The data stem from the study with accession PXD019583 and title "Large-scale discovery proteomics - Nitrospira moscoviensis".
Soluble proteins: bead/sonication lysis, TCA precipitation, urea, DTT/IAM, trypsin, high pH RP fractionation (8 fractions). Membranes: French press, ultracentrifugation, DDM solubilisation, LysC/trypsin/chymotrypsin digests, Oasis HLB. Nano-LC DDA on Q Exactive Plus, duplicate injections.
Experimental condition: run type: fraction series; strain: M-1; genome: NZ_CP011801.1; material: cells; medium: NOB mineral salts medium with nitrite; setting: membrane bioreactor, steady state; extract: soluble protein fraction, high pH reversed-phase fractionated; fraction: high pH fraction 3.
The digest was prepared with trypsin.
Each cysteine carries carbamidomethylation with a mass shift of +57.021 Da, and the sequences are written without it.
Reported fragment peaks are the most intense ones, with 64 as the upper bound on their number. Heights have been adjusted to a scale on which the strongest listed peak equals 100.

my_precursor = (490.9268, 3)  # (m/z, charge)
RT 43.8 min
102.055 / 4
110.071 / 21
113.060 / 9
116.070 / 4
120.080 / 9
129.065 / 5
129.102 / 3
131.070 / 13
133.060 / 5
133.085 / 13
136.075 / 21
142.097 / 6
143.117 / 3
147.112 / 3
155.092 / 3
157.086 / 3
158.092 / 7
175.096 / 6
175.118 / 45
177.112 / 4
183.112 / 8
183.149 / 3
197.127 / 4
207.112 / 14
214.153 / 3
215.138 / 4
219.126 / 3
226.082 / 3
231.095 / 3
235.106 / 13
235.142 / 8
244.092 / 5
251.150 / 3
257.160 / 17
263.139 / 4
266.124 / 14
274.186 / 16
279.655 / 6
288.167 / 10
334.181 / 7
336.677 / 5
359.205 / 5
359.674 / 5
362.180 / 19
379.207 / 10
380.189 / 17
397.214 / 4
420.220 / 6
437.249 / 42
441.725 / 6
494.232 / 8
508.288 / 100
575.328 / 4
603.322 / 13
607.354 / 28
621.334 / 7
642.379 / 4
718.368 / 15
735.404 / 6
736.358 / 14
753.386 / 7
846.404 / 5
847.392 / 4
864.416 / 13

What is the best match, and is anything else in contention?
ELHQLDQVAYVR - high, 99%

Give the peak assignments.
175.118 is y1+, 274.186 is y2+, 437.249 is y3+, 219.126 is y3++, 508.288 is y4+, 607.354 is y5+, 735.404 is y6+, 380.189 is b3+, 621.334 is b5+, 736.358 is b6+, 864.416 is b7+, 158.092 is y1-NH3+, 257.160 is y2-NH3+, 420.220 is y3-NH3+, 362.180 is b3-H2O+, 603.322 is b5-H2O+, 359.674 is b6-H2O++, 846.404 is b7-H2O+, 847.392 is b7-NH3+, 102.055 is a1+, 215.138 is a2+, 207.112 is int(AY-CO), 235.106 is int(AY), 235.142 is int(YV-CO), 244.092 is int(DQ), 251.150 is int(LH), 263.139 is int(YV), 266.124 is int(HQ), 379.207 is int(LHQ), 494.232 is int(HQLD), 110.071 is imm H, 136.075 is imm Y

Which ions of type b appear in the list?
b3, b5, b6 and b7.

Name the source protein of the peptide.
Transcriptional repressor NrdR (nrdR, A0A0K2G6T1), residues 115 to 126.